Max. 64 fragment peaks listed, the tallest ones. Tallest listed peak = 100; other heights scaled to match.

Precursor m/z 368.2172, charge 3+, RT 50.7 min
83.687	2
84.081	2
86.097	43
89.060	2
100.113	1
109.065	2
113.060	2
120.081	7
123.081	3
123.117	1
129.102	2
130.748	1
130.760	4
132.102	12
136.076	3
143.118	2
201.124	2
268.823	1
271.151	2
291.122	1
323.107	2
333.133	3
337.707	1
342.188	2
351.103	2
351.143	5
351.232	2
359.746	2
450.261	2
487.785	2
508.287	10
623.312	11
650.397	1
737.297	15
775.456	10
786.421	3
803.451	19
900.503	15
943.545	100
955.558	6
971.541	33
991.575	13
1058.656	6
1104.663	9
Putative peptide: FLRTREPAL
Certainty: confident
PTMs: none
Mass error: +0.3 ppm
Matched intensity: 68%
Cleavages seen: 5 of 8
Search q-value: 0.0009
Protein: EP300-interacting inhibitor of differentiation 1 (EID1, Q9Y6B2)
Location: 135-143
Observed mass: 1101.630 Da
Order not shown by the fragments: L2-R5
Ion assignments: 132.10 y1 | 955.56 y8 | 337.71 b5^2 | 803.45 b6 | 900.50 b7 | 971.54 b8 | 786.42 b6-NH3 | 775.46 a6 | 943.55 a8 | 86.10 immonium L/I | 120.08 immonium F

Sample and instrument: Source species: Homo sapiens. Experimental condition: material: leukemic blasts; clinical group: acute myeloid leukemia; extract: MHC class I peptides. Digestion: none; peptides measured without protease treatment. Analysis was carried out on Q Exactive HF.